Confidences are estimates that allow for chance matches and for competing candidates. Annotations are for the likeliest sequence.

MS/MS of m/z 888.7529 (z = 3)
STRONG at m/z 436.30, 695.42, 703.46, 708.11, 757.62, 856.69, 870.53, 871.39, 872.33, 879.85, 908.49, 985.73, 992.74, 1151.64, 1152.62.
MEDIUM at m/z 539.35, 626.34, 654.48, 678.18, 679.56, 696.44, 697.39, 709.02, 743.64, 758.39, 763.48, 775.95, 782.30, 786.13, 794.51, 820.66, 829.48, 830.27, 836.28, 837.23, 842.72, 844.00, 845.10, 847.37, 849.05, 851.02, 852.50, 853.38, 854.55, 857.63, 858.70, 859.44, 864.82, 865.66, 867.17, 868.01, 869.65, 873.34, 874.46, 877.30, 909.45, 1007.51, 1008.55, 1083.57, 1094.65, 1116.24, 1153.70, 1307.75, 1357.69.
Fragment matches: {"y4+": 436.30, "y6+": 695.42, "y8+": 908.49, "y9+": 1007.51, "y10+": 1094.65, "y11+": 1151.64, "y13+": 1307.75, "y13++": 654.48, "y16++": 851.02, "b9++": 539.35, "b11+": 1357.69, "b11++": 679.56, "b12++": 708.11, "b13++": 757.62, "b14++": 786.13, "b15++": 829.48, "b18++": 985.73, "y7+ or y15++": 794.51, "y6+ isotope": 696.44, "y8+ isotope": 909.45, "y9+ isotope": 1008.55, "y11+ isotope": 1152.62}
Leading candidate: LLEGEEHRLC(triox)EGVGSVNVC(cam)VSSSR (confidence 35%)
Measured neutral mass: 2663.237 Da

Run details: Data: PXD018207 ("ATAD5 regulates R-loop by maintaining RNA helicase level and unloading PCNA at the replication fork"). Organism(s): Homo sapiens. Sample details: strain: HEK293T; material: nuclear extract; extract: Strep-Tactin pull-down. Digestion: trypsin. Acquisition details: instrument Orbitrap Fusion Lumos, fragmentation CID. MS2 resolution: low (0.5 m/z tolerance).